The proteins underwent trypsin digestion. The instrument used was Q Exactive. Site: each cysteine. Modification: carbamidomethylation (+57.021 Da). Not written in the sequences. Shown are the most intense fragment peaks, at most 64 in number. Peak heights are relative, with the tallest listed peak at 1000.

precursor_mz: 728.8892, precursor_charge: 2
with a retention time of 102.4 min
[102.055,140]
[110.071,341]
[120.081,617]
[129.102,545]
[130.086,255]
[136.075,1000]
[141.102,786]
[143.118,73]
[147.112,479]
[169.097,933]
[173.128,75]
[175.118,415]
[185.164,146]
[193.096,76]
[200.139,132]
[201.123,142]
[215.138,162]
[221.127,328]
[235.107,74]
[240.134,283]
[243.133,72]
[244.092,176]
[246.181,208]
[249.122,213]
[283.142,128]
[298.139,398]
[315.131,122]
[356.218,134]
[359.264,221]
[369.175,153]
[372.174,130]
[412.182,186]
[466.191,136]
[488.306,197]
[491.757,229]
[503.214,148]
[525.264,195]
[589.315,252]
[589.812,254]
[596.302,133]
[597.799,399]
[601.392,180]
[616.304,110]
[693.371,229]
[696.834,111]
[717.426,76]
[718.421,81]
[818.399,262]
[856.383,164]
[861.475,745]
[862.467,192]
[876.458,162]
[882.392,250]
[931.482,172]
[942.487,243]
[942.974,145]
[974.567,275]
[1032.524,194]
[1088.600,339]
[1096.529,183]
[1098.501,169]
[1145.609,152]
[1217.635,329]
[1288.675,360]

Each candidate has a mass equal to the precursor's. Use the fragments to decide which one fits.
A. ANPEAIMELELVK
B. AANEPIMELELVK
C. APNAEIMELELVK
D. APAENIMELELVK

D. Matched b and y ions by option: 13 for A, 11 for B, 14 for C and 16 for D.

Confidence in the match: 99%
Fragment ions: 169.10 b2; 141.10 a2; 861.48 y7; 129.10 y1-H2O; 147.11 y1; 298.14 int(PAE); 1288.68 y11; 1088.60 y9; 1217.64 y10; 240.13 b3; 130.09 y1-NH3; 693.37 y12++; 359.26 y3; 246.18 y2; 488.31 y4; 525.26 int(PAENI); 412.18 int(PAEN); 601.39 y5; 244.09 int(EN); 1098.50 b10; 856.38 b8; 215.14 int(EL-CO); 369.18 b4; 503.21 int(MELE); 102.06 immonium E; 466.19 b5-NH3; 356.22 int(LEL); 596.30 b6; 372.17 int(ELE); 315.13 int(AEN); 243.13 int(EL)